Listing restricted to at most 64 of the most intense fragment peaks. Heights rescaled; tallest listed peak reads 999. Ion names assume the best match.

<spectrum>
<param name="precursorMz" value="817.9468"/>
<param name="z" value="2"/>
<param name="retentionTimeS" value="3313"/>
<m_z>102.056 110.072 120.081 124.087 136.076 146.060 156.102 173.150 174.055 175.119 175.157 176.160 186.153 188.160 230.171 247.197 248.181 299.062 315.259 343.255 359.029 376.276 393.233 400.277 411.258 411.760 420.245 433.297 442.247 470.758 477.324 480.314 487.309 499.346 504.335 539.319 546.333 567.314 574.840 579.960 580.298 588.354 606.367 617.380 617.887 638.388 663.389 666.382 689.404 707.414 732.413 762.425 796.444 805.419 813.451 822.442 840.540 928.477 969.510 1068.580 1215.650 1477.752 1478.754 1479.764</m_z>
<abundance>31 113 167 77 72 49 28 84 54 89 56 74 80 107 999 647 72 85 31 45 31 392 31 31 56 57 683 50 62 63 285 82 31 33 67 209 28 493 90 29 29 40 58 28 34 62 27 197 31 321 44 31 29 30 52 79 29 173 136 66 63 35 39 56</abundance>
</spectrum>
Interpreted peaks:
y1 +K(+229.16): 376.276
y2 +T: 477.324
y3 +E: 606.367
y4 +T: 707.414
y5 +D: 822.442
y6 +F: 969.510
y7 +V: 1068.580
y8 +F: 1215.650
b1 +(+229.16)-W(+3.99): 420.245
b2 +F: 567.314
b3 +V: 666.382
b4 +F: 813.451
b5 +D: 928.477
y3-18: 588.354
y4-18: 689.404
y5-17: 805.419
a2: 539.319
a3: 638.388
Imm-E: 102.056
Imm-F: 120.081
cleaved tag: 230.171
Suggested sequence: (+229.16)-W(+3.99)FVFDTETK(+229.16)
ID confidence: 0.90
Modifications: a TMT 6/10/11-plex tag on the N-terminus, oxidation to kynurenine on W1 and a TMT 6/10/11-plex tag on K9; Elemental formula: C72[13C]8H117N13[15N]2O21; Theoretical neutral mass: 1633.8758 Da; Precursor mass error: +2.0 ppm; Intensity explained: 61%; Bonds covered: 8 of 8; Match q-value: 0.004; Taxon: Mus musculus; Order taken from the database: none

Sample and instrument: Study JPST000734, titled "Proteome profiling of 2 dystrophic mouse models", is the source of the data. Species of origin: Mus musculus. Conditions of this sample: strain: C57BL/6 background; material: tibialis anterior muscle; health: mixed: healthy and Duchenne muscular dystrophy models; multiplexed genotypes: wild type, mdx, mdx52 (3 mice each); fraction: IEF fraction 45. Proteins were proteolysed with trypsin. The mass spectrometer used was Q Exactive, with HCD as the fragmentation method.